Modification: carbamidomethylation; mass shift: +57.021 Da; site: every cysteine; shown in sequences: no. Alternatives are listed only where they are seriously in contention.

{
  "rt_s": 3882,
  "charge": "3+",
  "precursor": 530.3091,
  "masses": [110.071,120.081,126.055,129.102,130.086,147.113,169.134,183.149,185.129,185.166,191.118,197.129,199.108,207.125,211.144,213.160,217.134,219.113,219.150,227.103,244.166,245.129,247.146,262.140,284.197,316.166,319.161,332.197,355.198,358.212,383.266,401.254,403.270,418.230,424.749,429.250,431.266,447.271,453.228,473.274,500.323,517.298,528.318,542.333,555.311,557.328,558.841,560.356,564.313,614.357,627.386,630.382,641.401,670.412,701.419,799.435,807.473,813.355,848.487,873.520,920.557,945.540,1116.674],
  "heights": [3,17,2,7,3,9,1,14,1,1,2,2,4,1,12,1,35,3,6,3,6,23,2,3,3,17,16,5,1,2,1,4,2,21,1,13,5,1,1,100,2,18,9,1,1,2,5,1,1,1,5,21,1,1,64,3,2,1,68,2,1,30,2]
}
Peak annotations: 110.071 is imm. H; 120.081 is imm. F; 129.102 is y1-18; 130.086 is y1-17; 147.113 is y1; 219.150 is a2; 244.166 is y2; 247.146 is b2; 355.198 is y3-18; 557.328 is y5; 558.841 is y10^2; 614.357 is y11-18^2; 670.412 is y6; 807.473 is y7; 920.557 is y8; 1116.674 is y10
First choice: VFPEPVIHIAIEPK
Reliability: strong
Alternative assignments: none close
Chemical formula: C77H121N17O19
Calculated mass: 1587.9025 Da
Mass error: +1.9 ppm
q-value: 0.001
Protein match: Elongation factor G (fusA, A0A857DG05)
Taxon: Dehalobacter restrictus
Observed mass: 1587.905 Da
Peptide ends: one end was not made by the enzyme
Residues the ladder does not order: V1-F2, P3-E4, P5-V6, A10-E12

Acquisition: Source organism: Dehalobacter restrictus. For digestion, trypsin was used. Which instrument and fragmentation? Orbitrap Exploris 480 and HCD.